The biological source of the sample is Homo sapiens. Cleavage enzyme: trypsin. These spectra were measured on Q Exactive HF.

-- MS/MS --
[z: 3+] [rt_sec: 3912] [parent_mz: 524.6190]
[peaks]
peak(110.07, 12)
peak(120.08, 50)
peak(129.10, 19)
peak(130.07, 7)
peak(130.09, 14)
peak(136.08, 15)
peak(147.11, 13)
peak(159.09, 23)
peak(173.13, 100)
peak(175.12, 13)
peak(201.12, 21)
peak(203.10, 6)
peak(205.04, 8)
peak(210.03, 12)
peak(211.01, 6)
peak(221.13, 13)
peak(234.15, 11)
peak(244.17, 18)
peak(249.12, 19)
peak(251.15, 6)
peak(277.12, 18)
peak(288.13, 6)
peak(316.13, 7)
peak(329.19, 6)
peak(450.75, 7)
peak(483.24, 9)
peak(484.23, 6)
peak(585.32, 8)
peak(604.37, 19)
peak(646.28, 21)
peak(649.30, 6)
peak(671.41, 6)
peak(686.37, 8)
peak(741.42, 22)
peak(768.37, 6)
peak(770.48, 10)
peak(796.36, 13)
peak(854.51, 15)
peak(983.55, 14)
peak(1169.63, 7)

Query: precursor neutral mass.
Evaluating 3 × (m/z − 1.00728) gives 1570.835 Da.

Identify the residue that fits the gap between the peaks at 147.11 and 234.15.
A residue mass of 87.03, that of serine (S), matches the observed gap of 87.04.

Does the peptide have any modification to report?
Nope.

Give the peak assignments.
ion	m/z
y1+ +K	147.11
y2+ +S	234.15
y6+	604.37
y7+ +H	741.42
y8+ +I	854.51
y9+ +E	983.55
y10+ +W	1169.63
y10++	585.32
y12++ +TT	686.37
b2+ +SL	201.12
y1-H2O+	129.10
y1-NH3+	130.09
a2+	173.13
int(TT)	203.10
int(IH)	251.15
int(TW)	288.13
int(WE)	316.13
imm. H	110.07
imm. W	159.09

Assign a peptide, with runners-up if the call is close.
SLTTWEIHGLSLSK
Reliability: almost certain

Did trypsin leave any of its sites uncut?
No missed cleavages.

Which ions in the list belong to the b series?
b2.

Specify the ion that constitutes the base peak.
Ion a2+ is the peak at m/z 173.13: the first 2 residues (SL), charge 1+, minus CO.